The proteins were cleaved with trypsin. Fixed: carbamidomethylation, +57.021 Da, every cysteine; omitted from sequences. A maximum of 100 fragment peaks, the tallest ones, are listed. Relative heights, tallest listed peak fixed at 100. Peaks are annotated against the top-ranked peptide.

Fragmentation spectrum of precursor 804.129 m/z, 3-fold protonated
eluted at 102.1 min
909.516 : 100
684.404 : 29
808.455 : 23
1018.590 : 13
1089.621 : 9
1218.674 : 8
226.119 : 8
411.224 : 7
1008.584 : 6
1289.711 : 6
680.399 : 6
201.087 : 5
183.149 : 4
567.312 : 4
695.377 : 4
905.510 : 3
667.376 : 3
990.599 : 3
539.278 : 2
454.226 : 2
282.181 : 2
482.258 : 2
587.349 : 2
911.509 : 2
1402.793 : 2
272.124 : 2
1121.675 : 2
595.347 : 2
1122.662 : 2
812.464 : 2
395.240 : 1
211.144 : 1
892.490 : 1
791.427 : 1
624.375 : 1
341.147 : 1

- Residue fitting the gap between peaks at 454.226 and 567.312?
  They sit 113.086 apart, and that matches leucine or isoleucine (L/I) (residue mass 113.084).

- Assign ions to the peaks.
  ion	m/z
a2	183.149
AE internal	201.087
b2	211.144
QP internal	226.119
AEA internal	272.124
PIA internal	282.181
PNE internal	341.147
PIAE internal	411.224
b4	454.226
PIAEA internal	482.258
b5	567.312
y5	587.349
PIAEAL internal	595.347
y6-17	667.376
b6	680.399
y6	684.404
PNELLQ internal	695.377
b7-17	791.427
b7	808.455
y7	812.464
y8-17	892.490
b8	905.510
y8	909.516
a9	990.599
y9	1008.584
b9	1018.590
b10	1089.621
y10	1121.675
b11	1218.674
b12	1289.711
b13	1402.793

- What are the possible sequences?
  #1 LPNELLQPIAEALVPQPPLTTR (prob. 0.98)

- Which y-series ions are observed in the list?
  y5, y6, y7, y8, y9 and y10.

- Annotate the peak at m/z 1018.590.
  m/z 1018.590 corresponds to b9, i.e. the first 9 residues (LPNELLQPI), charge 1+.

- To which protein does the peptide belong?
  F-box domain-containing protein (SMACR_07721, A0A8S8ZHK1), residues 15 to 36.

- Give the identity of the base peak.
  That peak, m/z 909.516, is y8: the last 8 residues (PQPPLTTR), charge 1+.